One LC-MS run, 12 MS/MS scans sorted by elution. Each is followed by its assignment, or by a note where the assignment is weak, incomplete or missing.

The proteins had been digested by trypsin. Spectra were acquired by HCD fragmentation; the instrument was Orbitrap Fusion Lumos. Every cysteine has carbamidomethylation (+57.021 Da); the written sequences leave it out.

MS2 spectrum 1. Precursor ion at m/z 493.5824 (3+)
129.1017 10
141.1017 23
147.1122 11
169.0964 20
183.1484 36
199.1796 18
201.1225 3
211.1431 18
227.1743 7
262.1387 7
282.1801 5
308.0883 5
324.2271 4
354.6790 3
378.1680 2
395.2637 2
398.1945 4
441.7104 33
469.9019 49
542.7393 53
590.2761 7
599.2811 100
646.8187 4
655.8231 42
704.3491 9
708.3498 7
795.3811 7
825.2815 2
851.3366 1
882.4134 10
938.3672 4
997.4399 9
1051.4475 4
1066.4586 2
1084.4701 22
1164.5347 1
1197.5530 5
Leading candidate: LPAGGQATPMSYTGK (possible, 60%)
Precursor neutral mass: 1477.725 Da
Assignments: 147.1122 = y1, 1197.5530 = y12, 599.2811 = y12++, 211.1431 = b2, 282.1801 = b3, 129.1017 = y1-H2O, 590.2761 = y12-H2O++, 183.1484 = a2

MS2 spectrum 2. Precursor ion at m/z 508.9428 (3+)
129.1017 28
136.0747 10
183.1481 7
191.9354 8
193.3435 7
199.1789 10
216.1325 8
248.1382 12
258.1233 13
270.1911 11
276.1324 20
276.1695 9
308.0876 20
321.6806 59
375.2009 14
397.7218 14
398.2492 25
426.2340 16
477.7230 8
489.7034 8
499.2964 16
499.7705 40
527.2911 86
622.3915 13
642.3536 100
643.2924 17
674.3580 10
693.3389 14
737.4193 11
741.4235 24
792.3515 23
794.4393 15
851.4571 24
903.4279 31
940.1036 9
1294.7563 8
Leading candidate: RLQEFGGDISKFK (confident, 99%)
Molecular formula: C69H109N19O20 | Precursor error: -2.0 ppm | Precursor neutral mass: 1523.807 Da
Assignments: 622.3915 = y5, 737.4193 = y6, 794.4393 = y7, 397.7218 = y7++, 851.4571 = y8, 426.2340 = y8++, 499.7705 = y9++, 270.1911 = b2, 398.2492 = b3, 527.2911 = b4, 674.3580 = b5, 903.4279 = b8, 129.1017 = y1-H2O, 276.1695 = y2-H2O, 499.2964 = a4

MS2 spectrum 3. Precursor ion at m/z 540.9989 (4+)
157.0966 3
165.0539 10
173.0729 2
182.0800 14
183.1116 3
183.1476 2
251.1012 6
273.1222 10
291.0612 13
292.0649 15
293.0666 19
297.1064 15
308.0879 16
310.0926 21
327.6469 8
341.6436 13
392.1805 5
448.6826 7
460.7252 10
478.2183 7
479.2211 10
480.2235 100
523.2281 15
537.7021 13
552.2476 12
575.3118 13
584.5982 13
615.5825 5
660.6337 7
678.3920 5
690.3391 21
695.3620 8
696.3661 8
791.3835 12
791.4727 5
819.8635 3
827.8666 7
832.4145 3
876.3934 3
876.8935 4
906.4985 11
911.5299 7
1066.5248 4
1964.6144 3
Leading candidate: GRGGGHCMTCPIVRDPIDY (probable, 90%)
Molecular formula: C89H141N29O28S3 | Precursor error: +0.1 ppm | Precursor neutral mass: 2159.966 Da
Assignments: 182.0800 = y1, 297.1064 = y2, 341.6436 = b7++, 537.7021 = b10++, 827.8666 = b15++, 552.2476 = b15+++, 876.3934 = b16++, 584.5982 = b16+++, 660.6337 = b18+++, 392.1805 = y3-H2O, 448.6826 = b9-H2O++, 678.3920 = int(PIVRDP), 876.8935 = b16++ M+1

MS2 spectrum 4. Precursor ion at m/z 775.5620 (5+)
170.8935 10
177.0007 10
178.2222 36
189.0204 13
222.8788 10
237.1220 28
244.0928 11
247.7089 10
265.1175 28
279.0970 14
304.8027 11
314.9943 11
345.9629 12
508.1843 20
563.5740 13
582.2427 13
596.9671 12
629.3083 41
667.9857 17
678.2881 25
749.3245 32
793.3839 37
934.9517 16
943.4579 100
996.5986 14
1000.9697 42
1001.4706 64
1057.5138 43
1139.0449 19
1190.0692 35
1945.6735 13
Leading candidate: CAFEVAAYDQGANVTYIDPNSSQIGHKESMKDTAR (probable, 90%)
Molecular formula: C164H253N47O58S2 | Precursor error: +0.1 ppm | Precursor neutral mass: 3872.774 Da
Assignments: 943.4579 = y17++, 629.3083 = y17+++, 1000.9697 = y18++, 1057.5138 = y19++, 1139.0449 = y20++, 793.3839 = y21+++, 508.1843 = b4, 678.2881 = b6, 749.3245 = b7, 934.9517 = y17-NH3++, 237.1220 = int(TY-CO), 244.0928 = int(DQ), 265.1175 = int(TY), 279.0970 = int(YD), 1001.4706 = y18++ M+1

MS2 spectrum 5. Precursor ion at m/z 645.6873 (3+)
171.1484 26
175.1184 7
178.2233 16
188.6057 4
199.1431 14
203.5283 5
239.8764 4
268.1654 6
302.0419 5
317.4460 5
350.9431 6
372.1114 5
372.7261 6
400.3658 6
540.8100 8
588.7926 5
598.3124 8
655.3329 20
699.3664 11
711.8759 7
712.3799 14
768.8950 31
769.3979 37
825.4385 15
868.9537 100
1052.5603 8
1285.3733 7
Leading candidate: VVSLNLNSSGYPRPYLR (probable, 90%)
Molecular formula: C87H139N25O25 | Precursor error: +1.4 ppm | Precursor neutral mass: 1934.040 Da
Assignments: 175.1184 = y1, 598.3124 = y10++, 655.3329 = y11++, 711.8759 = y12++, 768.8950 = y13++, 825.4385 = y14++, 868.9537 = y15++, 199.1431 = b2, 268.1654 = b3-H2O, 171.1484 = a2, 769.3979 = y13++ M+1

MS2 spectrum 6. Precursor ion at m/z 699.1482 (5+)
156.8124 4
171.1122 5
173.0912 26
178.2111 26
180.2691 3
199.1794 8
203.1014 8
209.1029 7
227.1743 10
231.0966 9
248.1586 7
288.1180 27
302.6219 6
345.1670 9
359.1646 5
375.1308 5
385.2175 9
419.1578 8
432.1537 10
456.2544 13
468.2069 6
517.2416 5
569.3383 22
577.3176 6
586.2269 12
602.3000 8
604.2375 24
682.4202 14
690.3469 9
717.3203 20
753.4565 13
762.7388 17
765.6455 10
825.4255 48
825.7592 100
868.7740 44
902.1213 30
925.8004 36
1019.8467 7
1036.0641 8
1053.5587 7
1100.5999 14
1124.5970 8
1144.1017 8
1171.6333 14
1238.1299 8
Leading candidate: TADMQAIATEGMSQGLDKDYLKADNAAIIAHTK (probable, 90%)
Molecular formula: C148H243N41O52S2 | Precursor error: -0.7 ppm | Precursor neutral mass: 3490.705 Da
Assignments: 248.1586 = y2, 385.2175 = y3, 456.2544 = y4, 569.3383 = y5, 682.4202 = y6, 753.4565 = y7, 1053.5587 = y10, 1124.5970 = y11, 173.0912 = b2, 288.1180 = b3, 419.1578 = b4, 375.1308 = int(DMQ)

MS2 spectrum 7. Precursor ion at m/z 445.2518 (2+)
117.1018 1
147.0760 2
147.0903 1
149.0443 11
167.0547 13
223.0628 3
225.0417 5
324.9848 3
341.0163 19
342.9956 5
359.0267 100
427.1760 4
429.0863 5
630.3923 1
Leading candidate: QMDRVLK (possible, 60%)
Precursor neutral mass: 888.489 Da
Assignments: 630.3923 = y5

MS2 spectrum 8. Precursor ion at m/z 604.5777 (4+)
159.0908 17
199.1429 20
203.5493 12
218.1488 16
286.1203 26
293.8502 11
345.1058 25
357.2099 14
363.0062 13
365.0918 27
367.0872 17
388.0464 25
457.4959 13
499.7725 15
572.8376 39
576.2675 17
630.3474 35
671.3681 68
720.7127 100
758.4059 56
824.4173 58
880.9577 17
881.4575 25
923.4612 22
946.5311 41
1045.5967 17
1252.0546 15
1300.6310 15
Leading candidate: AALGVDKIDSWDVVFKPENIAK (probable, 90%)
Molecular formula: C111H175N27O33 | Precursor error: -1.2 ppm | Precursor neutral mass: 2414.282 Da
Assignments: 218.1488 = y2, 671.3681 = y6, 946.5311 = y8, 1045.5967 = y9, 572.8376 = y10++, 630.3474 = y11++, 824.4173 = y14++, 880.9577 = y15++, 720.7127 = y19+++, 758.4059 = y20+++, 199.1429 = int(VV), 357.2099 = int(DKI), 159.0908 = imm(W), 881.4575 = y15++ M+1

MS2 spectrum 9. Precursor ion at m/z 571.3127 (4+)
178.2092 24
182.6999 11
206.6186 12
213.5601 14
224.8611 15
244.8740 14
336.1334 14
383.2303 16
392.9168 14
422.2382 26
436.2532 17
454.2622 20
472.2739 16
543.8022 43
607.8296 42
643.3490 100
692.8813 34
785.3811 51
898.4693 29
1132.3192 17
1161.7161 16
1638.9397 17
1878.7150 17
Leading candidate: KPELDAMLVAQSVAQQLERR (probable, 90%)
Molecular formula: C97H168N30O31S | Precursor error: +0.2 ppm | Precursor neutral mass: 2281.222 Da
Assignments: 543.8022 = y9++, 607.8296 = y10++, 643.3490 = y11++, 692.8813 = y12++, 785.3811 = b7, 898.4693 = b8

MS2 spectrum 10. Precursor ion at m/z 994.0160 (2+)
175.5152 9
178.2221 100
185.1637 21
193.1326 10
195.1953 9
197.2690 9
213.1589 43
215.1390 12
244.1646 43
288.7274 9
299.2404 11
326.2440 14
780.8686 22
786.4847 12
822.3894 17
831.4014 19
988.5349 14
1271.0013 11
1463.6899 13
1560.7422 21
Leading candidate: LVITPTDGSDPYEELIPK (probable, 90%)
Molecular formula: C90H143N19O31 | Precursor error: -1.2 ppm | Precursor neutral mass: 1986.017 Da
Assignments: 244.1646 = y2, 988.5349 = y8, 1463.6899 = y13, 1560.7422 = y14, 780.8686 = y14++, 831.4014 = y15++, 213.1589 = b2, 326.2440 = b3, 822.3894 = y15-H2O++, 185.1637 = a2, 215.1390 = int(IT)

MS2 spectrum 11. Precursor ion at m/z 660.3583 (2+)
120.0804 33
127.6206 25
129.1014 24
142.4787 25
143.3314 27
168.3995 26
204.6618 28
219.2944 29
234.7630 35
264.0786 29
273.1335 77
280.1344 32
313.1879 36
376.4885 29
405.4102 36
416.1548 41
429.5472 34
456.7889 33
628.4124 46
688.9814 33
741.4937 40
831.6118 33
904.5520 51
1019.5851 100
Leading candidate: NWDYLLVQLR (probable, 90%)
Molecular formula: C62H94N16O16 | Precursor error: -1.0 ppm | Precursor neutral mass: 1318.702 Da
Assignments: 628.4124 = y5, 741.4937 = y6, 904.5520 = y7, 1019.5851 = y8, 416.1548 = b3, 273.1335 = a2

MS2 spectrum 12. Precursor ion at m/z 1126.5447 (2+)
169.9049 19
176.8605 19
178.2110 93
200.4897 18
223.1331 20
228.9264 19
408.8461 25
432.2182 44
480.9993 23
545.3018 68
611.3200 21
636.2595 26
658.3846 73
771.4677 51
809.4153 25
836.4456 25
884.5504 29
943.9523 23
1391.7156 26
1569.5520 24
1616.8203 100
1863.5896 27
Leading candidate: TGAGSFDPQNDDYLILLAEGR (probable, 90%)
Molecular formula: C98H150N26O35 | Precursor error: -0.4 ppm | Precursor neutral mass: 2251.075 Da
Assignments: 432.2182 = y4, 545.3018 = y5, 658.3846 = y6, 771.4677 = y7, 884.5504 = y8, 1391.7156 = y12, 1616.8203 = y14, 636.2595 = b7